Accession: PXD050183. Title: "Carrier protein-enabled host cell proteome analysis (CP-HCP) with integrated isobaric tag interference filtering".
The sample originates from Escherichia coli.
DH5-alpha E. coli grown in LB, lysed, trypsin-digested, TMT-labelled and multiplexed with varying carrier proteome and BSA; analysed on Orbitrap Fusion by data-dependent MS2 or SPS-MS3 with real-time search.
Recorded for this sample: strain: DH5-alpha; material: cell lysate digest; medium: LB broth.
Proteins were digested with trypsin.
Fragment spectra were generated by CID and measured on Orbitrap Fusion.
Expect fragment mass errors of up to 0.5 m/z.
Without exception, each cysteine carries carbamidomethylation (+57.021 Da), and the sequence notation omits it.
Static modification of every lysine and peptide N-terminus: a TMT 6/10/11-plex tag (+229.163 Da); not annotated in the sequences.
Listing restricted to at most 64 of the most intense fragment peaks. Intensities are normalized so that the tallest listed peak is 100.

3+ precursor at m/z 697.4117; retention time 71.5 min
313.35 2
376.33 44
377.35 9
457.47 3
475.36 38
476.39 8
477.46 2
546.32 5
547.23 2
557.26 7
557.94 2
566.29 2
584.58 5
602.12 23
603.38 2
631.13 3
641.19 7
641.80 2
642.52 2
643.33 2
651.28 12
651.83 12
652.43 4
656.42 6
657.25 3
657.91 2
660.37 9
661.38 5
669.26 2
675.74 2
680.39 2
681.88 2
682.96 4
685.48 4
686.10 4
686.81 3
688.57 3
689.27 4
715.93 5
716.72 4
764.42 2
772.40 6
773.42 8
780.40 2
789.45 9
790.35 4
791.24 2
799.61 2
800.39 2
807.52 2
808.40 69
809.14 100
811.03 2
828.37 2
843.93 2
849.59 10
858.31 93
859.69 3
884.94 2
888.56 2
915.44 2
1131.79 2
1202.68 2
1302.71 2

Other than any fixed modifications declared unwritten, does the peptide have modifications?
No reportable modification.

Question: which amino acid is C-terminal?
The residue is lysine (K).

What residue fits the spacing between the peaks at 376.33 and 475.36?
That is a gap of 99.03, so it matches valine (V) (residue mass 99.07).

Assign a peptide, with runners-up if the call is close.
- TLLVTTGSEAVENAVK - confident

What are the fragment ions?
376.33 is y1; 475.36 is y2; 546.32 is y3; 660.37 is y4; 789.45 is y5; 656.42 is b4; 566.29 is b9++; 1202.68 is b10; 602.12 is b10++; 651.28 is b11++; 715.93 is b12++; 808.40 is b14++; 858.31 is b15++; 772.40 is y5-NH3; 377.35 is y1 isotope; 476.39 is y2 isotope; 547.23 is y3 isotope; 657.25 is b4 isotope; 661.38 is y4 isotope; 790.35 is y5 isotope

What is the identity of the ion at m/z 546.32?
The signal at m/z 546.32 corresponds to y3, namely the last 3 residues (AVK), charge 1+.

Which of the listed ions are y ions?
y1, y2, y3, y4 and y5.

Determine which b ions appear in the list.
b4, b9, b10, b11, b12, b14 and b15.

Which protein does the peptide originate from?
4-aminobutyrate aminotransferase GabT (gabT, P22256), residues 105 to 120.